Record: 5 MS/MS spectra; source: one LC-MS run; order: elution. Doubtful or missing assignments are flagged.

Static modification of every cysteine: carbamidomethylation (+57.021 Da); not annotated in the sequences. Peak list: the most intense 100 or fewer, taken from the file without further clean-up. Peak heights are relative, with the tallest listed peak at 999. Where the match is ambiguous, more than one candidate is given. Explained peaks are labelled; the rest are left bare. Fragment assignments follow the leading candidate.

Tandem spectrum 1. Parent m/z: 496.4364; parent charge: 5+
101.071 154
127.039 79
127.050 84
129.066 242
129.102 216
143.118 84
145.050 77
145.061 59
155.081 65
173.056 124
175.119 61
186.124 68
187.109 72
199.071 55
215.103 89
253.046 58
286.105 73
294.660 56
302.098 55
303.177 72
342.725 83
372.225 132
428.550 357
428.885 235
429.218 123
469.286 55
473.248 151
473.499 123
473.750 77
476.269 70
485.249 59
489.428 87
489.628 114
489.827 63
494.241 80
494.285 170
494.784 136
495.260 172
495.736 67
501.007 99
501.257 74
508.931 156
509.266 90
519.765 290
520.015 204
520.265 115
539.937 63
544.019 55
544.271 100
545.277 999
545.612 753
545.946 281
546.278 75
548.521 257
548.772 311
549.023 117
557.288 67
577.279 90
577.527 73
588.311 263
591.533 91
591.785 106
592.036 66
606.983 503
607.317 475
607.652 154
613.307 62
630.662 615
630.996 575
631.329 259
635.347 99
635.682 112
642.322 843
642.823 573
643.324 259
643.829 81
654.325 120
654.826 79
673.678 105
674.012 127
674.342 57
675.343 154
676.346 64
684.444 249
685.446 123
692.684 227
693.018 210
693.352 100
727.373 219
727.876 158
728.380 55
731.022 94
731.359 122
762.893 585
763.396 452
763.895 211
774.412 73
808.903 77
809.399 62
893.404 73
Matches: unknown

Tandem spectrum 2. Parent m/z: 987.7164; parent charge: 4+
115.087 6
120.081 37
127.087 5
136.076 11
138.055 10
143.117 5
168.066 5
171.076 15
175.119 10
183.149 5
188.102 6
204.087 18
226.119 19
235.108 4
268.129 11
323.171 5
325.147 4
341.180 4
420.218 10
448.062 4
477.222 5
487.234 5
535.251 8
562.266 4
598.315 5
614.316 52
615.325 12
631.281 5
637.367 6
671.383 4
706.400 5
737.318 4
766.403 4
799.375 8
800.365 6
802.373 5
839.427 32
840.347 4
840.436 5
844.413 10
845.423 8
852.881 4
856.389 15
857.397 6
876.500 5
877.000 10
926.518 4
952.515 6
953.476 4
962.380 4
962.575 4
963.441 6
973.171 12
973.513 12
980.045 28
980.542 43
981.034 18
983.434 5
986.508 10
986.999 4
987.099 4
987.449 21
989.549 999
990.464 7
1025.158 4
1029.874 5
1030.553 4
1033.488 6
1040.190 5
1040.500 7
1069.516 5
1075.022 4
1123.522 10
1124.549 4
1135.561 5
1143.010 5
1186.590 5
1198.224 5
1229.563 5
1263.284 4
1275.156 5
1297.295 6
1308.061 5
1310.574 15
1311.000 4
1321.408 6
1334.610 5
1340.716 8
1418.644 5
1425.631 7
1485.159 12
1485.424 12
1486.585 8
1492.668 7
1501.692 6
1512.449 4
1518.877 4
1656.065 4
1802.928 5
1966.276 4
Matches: not identified

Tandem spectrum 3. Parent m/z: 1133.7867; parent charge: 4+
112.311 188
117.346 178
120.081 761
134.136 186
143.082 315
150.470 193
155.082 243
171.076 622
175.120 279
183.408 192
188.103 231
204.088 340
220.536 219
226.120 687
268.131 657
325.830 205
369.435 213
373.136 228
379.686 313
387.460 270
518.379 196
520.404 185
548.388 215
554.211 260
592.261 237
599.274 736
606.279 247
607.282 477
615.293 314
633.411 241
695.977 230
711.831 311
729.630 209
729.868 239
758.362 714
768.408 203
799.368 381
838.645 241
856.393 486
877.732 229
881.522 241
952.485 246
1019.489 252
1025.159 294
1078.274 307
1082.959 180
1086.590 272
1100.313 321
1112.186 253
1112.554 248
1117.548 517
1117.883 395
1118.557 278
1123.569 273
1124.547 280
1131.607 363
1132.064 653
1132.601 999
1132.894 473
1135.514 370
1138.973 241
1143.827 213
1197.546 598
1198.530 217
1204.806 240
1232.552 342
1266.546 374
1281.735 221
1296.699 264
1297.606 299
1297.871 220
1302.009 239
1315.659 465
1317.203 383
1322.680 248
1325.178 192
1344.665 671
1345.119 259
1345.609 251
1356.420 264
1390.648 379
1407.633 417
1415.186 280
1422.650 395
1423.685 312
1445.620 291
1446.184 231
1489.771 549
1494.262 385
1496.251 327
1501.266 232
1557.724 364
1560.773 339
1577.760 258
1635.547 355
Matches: unknown

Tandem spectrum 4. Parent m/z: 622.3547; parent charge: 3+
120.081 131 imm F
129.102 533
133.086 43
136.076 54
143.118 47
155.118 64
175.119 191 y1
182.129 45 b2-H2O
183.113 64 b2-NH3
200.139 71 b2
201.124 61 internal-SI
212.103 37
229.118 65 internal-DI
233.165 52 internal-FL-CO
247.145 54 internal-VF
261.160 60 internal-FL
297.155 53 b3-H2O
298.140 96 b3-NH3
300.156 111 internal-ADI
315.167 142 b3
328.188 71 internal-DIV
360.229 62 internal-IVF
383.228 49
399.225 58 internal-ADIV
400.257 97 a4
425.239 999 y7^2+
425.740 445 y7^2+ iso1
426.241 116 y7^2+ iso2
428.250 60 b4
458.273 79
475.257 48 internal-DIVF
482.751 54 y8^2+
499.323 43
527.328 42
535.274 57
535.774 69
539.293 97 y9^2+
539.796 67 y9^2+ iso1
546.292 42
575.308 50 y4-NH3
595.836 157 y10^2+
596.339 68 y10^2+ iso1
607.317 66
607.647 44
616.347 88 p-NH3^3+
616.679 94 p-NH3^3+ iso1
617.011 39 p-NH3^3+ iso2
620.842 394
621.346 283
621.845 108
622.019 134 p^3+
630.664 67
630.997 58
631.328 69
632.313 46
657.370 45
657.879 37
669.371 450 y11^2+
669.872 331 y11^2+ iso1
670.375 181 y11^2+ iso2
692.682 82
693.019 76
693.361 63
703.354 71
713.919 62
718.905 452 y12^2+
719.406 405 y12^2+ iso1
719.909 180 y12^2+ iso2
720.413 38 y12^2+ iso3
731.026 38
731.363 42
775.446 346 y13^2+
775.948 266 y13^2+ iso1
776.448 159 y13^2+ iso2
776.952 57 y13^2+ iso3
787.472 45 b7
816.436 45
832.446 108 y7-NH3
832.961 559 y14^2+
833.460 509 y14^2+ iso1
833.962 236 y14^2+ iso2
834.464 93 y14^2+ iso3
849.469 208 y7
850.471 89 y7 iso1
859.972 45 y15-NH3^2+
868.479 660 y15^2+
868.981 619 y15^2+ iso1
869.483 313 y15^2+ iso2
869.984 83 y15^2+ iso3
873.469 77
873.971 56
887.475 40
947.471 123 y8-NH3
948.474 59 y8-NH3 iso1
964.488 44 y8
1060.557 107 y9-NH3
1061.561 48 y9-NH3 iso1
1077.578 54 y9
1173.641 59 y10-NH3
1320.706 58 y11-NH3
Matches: {"KADIVFLLDGSINFRR with an M+1 precursor": "90%"}
Monoisotopic mass: 1863.0367 Da

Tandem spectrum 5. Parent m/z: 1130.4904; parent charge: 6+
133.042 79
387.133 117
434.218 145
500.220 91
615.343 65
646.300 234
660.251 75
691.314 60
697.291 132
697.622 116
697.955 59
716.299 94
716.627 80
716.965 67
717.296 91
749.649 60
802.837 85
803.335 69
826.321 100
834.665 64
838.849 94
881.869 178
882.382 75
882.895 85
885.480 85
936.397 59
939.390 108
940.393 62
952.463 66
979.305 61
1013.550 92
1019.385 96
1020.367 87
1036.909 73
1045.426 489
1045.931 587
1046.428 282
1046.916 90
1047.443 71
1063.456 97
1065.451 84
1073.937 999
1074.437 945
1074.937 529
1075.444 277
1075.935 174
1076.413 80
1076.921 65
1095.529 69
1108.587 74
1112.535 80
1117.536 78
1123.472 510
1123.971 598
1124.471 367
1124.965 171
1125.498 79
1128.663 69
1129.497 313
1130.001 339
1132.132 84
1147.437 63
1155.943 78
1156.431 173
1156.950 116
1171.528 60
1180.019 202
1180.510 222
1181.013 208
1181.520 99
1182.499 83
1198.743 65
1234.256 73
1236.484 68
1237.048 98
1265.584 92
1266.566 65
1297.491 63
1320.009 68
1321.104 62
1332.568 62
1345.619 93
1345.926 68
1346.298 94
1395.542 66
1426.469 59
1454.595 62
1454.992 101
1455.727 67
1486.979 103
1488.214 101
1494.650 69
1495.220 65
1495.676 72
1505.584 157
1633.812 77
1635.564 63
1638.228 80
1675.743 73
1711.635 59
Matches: none found

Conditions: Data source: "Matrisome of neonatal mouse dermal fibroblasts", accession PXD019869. Organism(s): Mus musculus. The sample: material: extracellular matrix deposited by neonatal dermal fibroblasts; genotype: wild type; extract: decellularized matrix, urea solubilized, deglycosylated, Lys-C/trypsin digest. Proteolysis: trypsin. Instrument for these spectra: LTQ Orbitrap Velos.